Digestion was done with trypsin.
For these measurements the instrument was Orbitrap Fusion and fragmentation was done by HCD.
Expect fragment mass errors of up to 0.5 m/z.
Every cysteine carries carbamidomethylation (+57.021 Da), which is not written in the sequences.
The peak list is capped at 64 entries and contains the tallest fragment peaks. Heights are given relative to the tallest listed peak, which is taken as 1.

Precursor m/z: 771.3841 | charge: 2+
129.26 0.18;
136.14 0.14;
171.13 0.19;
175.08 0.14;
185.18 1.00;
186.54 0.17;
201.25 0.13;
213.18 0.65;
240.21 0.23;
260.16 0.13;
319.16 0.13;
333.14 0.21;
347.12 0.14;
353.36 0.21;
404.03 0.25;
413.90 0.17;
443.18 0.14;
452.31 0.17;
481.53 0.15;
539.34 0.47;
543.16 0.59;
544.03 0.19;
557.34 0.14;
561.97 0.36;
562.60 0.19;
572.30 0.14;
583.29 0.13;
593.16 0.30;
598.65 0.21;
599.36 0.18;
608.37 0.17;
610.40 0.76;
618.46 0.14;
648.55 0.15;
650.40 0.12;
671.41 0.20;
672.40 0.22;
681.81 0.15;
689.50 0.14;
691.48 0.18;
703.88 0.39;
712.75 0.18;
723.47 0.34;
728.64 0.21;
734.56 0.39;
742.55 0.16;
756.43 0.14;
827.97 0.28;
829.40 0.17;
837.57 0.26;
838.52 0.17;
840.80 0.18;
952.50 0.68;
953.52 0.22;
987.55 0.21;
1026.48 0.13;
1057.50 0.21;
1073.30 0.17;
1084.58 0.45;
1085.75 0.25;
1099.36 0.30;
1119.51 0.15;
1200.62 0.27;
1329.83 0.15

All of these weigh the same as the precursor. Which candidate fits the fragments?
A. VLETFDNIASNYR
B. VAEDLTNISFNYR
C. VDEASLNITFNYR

Option A, VLETFDNIASNYR. Totals of matched b and y ions: 12 for A, 4 for B and 3 for C.

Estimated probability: 99%
Fragment ions: 136.14: imm Y, 175.08: y1, 185.18: a2, 213.18: b2, 443.18: b4, 452.31: y3, 539.34: y4, 572.30: b5-H2O, 610.40: y5, 723.47: y6, 837.57: y7, 838.52: y7+i, 952.50: y8, 953.52: y8+i, 1200.62: y10